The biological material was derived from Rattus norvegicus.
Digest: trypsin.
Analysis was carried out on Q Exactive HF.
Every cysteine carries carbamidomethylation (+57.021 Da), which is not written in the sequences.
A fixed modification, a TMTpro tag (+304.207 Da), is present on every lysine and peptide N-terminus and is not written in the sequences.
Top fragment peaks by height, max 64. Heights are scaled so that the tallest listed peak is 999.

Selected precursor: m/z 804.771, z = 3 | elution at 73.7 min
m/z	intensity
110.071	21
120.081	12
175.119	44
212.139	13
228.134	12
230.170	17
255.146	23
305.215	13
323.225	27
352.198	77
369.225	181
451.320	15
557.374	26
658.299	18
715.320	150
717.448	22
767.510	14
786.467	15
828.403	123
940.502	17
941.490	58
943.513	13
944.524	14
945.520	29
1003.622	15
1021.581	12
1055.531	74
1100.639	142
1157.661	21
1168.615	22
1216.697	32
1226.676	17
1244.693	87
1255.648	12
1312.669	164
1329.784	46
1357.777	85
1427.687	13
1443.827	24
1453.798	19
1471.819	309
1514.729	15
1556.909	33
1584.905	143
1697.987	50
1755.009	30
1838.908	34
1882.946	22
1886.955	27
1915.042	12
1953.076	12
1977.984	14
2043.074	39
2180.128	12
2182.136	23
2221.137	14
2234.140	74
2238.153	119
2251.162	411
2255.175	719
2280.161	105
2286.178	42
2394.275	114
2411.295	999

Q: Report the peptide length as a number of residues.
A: 19 residues.

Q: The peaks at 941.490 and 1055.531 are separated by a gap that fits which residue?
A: The step is 114.041; asparagine (N) has residue mass 114.043 and matches it.

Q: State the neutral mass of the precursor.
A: The expression (m/z − 1.00728) × 3 evaluates to 2411.291 Da.

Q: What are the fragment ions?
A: y1 = 175.119, y3 = 369.225, y5 = 658.299, y6 = 715.320, y7 = 828.403, y8 = 941.490, y9 = 1055.531, y10 = 1168.615, y11 = 1255.648, y12 = 1312.669, y13 = 1427.687, y14 = 1514.729, y17 = 1838.908, b7 = 1100.639, b8 = 1157.661, b9 = 1244.693, b10 = 1357.777, b11 = 1471.819, b12 = 1584.905, b13 = 1697.987, b14 = 1755.009, b15 = 1915.042, y2-NH3 = 255.146, y3-NH3 = 352.198, y18-NH3 = 1977.984, b2-NH3 = 557.374, b4-NH3 = 767.510, b9-H2O = 1226.676, b11-H2O = 1453.798, a9 = 1216.697, a10 = 1329.784, a11 = 1443.827, a12 = 1556.909, int(LN) = 228.134, cleaved tag = 305.215

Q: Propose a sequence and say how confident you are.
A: IRPLNSDGSLNLLGCEPPR
Reliability: very strong, 99%
Lower-ranked matches: none

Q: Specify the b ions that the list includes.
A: b7, b8, b9, b10, b11, b12, b13, b14 and b15.